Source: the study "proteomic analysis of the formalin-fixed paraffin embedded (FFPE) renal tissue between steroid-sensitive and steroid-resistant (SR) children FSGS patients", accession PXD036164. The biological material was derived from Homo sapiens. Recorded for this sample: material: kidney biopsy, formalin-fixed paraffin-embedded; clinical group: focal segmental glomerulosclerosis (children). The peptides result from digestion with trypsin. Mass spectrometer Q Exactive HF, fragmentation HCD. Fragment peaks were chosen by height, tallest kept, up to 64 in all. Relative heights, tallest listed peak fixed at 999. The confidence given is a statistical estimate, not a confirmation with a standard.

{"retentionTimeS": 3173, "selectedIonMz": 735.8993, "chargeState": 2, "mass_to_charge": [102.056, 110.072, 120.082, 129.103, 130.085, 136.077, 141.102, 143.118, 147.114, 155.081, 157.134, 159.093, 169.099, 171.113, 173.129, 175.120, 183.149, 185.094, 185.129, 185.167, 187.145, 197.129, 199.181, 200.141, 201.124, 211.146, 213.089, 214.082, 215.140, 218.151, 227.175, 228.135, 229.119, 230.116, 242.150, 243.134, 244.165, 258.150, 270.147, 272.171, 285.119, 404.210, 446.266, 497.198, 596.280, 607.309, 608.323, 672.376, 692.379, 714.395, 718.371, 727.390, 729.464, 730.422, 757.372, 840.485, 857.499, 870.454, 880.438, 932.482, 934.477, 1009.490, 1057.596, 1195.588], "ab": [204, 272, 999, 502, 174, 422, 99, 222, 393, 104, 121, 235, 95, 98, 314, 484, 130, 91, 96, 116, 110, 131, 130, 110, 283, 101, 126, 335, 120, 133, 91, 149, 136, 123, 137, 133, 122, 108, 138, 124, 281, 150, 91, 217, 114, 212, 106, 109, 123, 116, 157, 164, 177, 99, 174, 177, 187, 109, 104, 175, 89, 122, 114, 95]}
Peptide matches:
1. [Formyl]-QGAETVQGLLEVAK, probability 0.90
Mass error: +7.8 ppm
Share of listed intensity explained: 30%
Source protein: Nucleoside diphosphate phosphatase ENTPD5 (ENTPD5, O75356)
Position in protein: 99-112
Residues the ladder does not order: Q1-G2, E4-V6, G8-L10, E11-V12
Labelled peaks:
129.103 y1-18
147.114 y1
214.082 b2
201.124 y2-17
285.119 b3
497.198 b5-18
102.056 immonium E
857.499 y8
729.464 y7
840.485 y8-17
130.085 y1-17
727.390 prec-17^2
218.151 y2
200.141 y2-18
446.266 y4